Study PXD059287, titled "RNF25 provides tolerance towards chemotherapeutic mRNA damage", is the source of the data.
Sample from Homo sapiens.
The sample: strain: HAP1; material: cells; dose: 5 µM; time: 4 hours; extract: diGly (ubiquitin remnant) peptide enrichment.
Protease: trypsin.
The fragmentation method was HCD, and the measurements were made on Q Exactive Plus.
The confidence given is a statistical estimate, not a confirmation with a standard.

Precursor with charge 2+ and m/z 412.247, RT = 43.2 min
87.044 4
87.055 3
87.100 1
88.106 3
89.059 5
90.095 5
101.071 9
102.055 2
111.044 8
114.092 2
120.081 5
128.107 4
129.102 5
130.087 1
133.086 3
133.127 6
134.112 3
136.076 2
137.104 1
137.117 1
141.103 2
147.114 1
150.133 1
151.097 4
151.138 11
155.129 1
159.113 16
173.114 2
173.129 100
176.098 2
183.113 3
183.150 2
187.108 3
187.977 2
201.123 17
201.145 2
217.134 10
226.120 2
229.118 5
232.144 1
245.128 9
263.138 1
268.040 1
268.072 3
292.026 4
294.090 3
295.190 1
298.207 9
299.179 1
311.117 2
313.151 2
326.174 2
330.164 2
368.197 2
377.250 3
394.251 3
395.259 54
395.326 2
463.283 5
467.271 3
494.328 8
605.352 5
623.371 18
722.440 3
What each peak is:
102.055: Imm-E
120.081: Imm-F
133.127: y1-H2O
134.112: y1-NH3
151.138: y1
173.129: a2
183.113: b2-H2O
201.123: b2
217.134: internal PF-CO
229.118: internal VE
245.128: internal PF
298.207: y2
326.174: internal EVP
330.164: b3
377.250: y3-H2O
395.259: y3
494.328: y4
623.371: y5
722.440: y6
Assignment: TVEVPFK[+4.0251] (confidence 0.99)
Calculated mass: 822.4789 Da
Intensity explained: 66%
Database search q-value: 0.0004
Species: Homo sapiens